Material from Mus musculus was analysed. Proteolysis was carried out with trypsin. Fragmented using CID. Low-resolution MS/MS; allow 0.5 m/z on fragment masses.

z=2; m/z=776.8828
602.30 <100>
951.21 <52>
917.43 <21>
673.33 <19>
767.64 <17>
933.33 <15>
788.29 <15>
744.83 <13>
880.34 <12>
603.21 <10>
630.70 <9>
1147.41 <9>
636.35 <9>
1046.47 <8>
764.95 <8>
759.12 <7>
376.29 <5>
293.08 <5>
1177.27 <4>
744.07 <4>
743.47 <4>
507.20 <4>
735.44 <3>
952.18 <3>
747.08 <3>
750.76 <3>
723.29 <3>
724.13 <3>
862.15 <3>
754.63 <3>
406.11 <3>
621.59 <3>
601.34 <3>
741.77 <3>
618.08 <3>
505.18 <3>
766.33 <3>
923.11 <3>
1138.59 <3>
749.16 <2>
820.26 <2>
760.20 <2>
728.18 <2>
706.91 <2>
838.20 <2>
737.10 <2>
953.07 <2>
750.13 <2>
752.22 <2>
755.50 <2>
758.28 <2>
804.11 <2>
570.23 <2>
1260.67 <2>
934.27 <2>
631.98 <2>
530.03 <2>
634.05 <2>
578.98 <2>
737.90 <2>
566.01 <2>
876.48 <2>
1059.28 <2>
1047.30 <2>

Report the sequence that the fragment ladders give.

Precursor m/z 776.8828 at 2+ works out to 1551.751 Da neutral mass.

With water plus a proton (19.018) as the starting point, the y ladder from the C-terminus reads:
y1 376.29: +357.27 = K(+229.16)
y2 505.18: +128.89 = E
y3 602.30: +97.12 = P
y4 673.33: +71.03 = A
y5 788.29: +114.96 = D
y6 917.43: +129.14 = E
y7 1046.47: +129.04 = E
y8 1147.41: +100.94 = T
The last y ion falls 405.35 short of MH+, which corresponds to an unassigned stretch

Here is the b series, read from the N-terminus and starting from a proton (1.007):
b2 293.08: +292.07 = a mass that would fit E + Y
b3 406.11: +113.03 = L/I
b4 507.20: +101.09 = T
b5 636.35: +129.15 = E
b7 880.34: +243.99 = a mass that would fit D + E, or F + P, or L/I + M, or M(+15.99) + P
b8 951.21: +70.87 = A
b10 1177.27: +226.06 = a mass that would fit E + P, or L/I + L/I
Mass difference, last b ion to MH+ minus H2O: 357.48 = K(+229.16)

Putting the steps together: [292.07 Da]LTEEDAPEK[TMT6plex]. This is not a full sequence. L is written for L/I.

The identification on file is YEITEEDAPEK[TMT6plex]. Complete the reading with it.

292.07 = YE (calculated 292.106)
Total: 1551.751 Da calculated, 1551.751 Da from the precursor.

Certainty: firm, 99%
Assignments:
376.29  y1+
505.18  y2+
602.30  y3+
673.33  y4+
788.29  y5+
917.43  y6+
1046.47  y7+
1147.41  y8+
630.70  y9++
293.08  b2+
406.11  b3+
507.20  b4+
636.35  b5+
880.34  b7+
951.21  b8+
1177.27  b10+
618.08  b5-H2O+
862.15  b7-H2O+
933.33  b8-H2O+
767.64  p-H2O++
603.21  y3+ M+1
934.27  b8-H2O+ M+1
952.18  b8+ M+1
1047.30  y7+ M+1